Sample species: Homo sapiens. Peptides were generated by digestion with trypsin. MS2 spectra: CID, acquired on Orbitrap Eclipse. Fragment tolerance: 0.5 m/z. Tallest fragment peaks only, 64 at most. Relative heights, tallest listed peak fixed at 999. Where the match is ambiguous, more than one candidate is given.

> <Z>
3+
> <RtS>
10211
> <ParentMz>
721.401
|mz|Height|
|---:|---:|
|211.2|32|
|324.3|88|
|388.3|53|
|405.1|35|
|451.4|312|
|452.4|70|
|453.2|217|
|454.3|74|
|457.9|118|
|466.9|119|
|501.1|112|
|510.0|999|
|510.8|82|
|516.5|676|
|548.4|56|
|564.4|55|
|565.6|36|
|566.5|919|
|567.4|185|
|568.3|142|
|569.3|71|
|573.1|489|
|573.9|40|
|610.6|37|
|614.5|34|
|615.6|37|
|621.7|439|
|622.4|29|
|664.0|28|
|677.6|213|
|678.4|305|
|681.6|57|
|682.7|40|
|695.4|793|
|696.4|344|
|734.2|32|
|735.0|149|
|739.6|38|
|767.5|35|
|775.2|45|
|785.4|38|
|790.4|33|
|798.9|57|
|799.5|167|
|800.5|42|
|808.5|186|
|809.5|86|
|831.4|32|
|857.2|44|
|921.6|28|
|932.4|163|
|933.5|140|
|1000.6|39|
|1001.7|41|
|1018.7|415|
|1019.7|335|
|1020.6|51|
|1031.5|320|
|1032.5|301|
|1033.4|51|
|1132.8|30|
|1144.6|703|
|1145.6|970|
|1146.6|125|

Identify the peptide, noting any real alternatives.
{"[+304.2071]-DYDSFVLPLLEDK[+304.2071]": "99%"}

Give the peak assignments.
510.0: y6++ | 566.5: y2 or y7++ | 695.4: y3 | 1144.6: b7 | 516.5: b6++ | 573.1: b7++ | 621.7: b8++ | 1018.7: y6 | 696.4: y3 isotope | 1019.7: y6 isotope | 1031.5: b6 | 451.4: y1 | 808.5: y4 | 932.4: b5 | 466.9: b5++ | 501.1: y6-H2O++ | 809.5: y4 isotope | 452.4: y1 isotope | 798.9: b11++ | 548.4: y2-H2O | 1000.6: y6-H2O | 785.4: b4 | 767.5: b4-H2O | 921.6: y5

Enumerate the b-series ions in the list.
b4, b5, b6, b7, b8 and b11.